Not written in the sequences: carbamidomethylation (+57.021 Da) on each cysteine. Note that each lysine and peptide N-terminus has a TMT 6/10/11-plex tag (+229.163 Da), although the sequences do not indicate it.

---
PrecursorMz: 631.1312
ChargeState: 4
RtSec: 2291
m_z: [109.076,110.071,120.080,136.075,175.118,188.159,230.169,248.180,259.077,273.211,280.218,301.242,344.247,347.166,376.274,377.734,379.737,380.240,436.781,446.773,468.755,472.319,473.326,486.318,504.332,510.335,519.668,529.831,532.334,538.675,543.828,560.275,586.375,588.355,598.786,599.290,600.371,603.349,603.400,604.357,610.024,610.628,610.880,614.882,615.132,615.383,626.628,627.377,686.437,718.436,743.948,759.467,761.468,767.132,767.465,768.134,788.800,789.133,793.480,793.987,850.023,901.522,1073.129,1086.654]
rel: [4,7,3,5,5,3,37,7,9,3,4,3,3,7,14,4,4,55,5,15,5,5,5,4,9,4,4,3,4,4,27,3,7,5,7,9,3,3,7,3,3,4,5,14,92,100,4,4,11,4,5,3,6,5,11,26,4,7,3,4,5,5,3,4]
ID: KGDIVDIKGM(ox)GTVQK [near certain, 99%]
Elemental formula: C100[13C]16H201N23[15N]4O31S
Mass error: -6.5 ppm
Bond coverage: 11 of 14
Species: Mus musculus
Measured neutral mass: 2520.496 Da
Stretches of unproven order: K1-D3, G11-T12
Assigned peaks: 230.169 is cleaved tag, 376.274 is y1, 380.240 is b3(2+), 436.781 is b4(2+), 486.318 is b5(2+), 504.332 is y2, 519.668 is b8(3+), 538.675 is b9(3+), 543.828 is b6(2+), 586.375 is y3-NH3, 588.355 is y12(3+), 600.371 is b7(2+), 603.400 is y3, 615.132 is p-CH4SO(4+), 615.383 is p-CH4SO(4+) isotope, 626.628 is p-H2O(4+), 686.437 is y4-H2O, 718.436 is y9(2+), 759.467 is b3, 761.468 is y5, 901.522 is y7-CH4SO, 1086.654 is b6

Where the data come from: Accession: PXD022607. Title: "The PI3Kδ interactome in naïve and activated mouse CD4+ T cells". Sample organism: Mus musculus. Sample details: material: CD4+ T cell blasts; extract: streptavidin affinity purification; mixed: p110δ-AviTag vs control pull-down, unstimulated vs TCR-stimulated. Proteins were cut into peptides with trypsin. Fragmentation by HCD; spectra measured on Q Exactive Plus.